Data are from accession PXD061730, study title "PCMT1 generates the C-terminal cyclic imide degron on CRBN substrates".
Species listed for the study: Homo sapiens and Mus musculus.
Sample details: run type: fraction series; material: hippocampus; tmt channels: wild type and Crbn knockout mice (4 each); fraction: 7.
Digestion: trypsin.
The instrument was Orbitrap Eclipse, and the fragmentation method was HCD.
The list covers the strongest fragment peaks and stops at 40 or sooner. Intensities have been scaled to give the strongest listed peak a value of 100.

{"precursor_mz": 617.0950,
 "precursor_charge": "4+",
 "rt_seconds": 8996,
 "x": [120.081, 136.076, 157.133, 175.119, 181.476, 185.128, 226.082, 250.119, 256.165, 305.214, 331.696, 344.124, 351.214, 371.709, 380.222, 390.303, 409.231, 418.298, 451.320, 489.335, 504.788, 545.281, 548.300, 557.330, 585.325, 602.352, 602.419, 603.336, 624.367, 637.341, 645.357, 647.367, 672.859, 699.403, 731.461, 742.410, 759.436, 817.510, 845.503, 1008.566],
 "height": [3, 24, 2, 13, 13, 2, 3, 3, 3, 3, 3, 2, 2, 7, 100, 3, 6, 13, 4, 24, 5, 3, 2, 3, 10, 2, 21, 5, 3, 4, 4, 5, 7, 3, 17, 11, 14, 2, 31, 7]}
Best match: [+304.2071]-IALENYLAALQSDPPRPHR [confident]
Modifications: a TMTpro tag on the N-terminus; Formula: C104[13C]7H178N30[15N]2O31; Calculated mass: 2464.3511 Da; Precursor error: -0.1 ppm; Matched intensity: 86%; Backbone bonds with an ion: 13 of 18; Precursor neutral mass: 2464.351 Da
Interpreted peaks:
136.076 immonium Y
157.133 internal AL-CO
175.119 y1
185.128 internal AL
256.165 internal LAA
305.214 tag ion
331.696 y5^2
351.214 internal PPR
371.709 y6-NH3^2
380.222 y6^2
390.303 a1
409.231 y3
418.298 b1
489.335 b2
545.281 y9^2
548.300 y4-NH3
585.325 internal PPRPH
602.419 b3
637.341 y11^2
645.357 y5-NH3
672.859 y12^2
731.461 b4
742.410 y6-NH3
759.436 y6
817.510 a5
845.503 b5
1008.566 b6